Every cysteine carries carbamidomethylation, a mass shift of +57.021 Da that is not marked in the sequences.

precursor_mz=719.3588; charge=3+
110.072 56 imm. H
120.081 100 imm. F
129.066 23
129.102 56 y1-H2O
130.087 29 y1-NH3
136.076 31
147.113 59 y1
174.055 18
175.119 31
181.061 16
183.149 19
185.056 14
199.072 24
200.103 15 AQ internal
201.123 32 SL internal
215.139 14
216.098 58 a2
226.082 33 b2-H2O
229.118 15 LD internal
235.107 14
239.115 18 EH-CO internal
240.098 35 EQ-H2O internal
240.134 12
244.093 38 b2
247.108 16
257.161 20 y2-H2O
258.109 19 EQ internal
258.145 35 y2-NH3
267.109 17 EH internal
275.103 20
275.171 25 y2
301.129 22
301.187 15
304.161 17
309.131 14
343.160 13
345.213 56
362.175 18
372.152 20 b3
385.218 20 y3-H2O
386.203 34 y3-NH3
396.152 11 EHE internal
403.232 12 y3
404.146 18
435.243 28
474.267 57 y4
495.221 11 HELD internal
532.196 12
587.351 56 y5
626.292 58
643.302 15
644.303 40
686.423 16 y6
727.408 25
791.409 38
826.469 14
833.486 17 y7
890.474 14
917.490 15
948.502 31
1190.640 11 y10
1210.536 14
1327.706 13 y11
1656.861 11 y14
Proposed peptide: NEQQSLEHELDFVLAQQK (high, 99%)
Theoretical neutral mass: 2155.0546 Da; Explained intensity: 57%; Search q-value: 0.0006; Order not shown by the fragments: N1-E2, S5-E7, E9-D11

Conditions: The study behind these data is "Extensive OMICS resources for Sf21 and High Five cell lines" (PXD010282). Organisms in this study: Spodoptera frugiperda and Trichoplusia ni. Recorded for this sample: strain: Sf21; material: cells; extract: tryptic peptides, high pH reversed-phase prefractionated; method: MaxQuant Andromeda peak list, HCD FTMS. Proteins were cut into peptides with trypsin. Note that fragments of known charge are reported as if singly charged.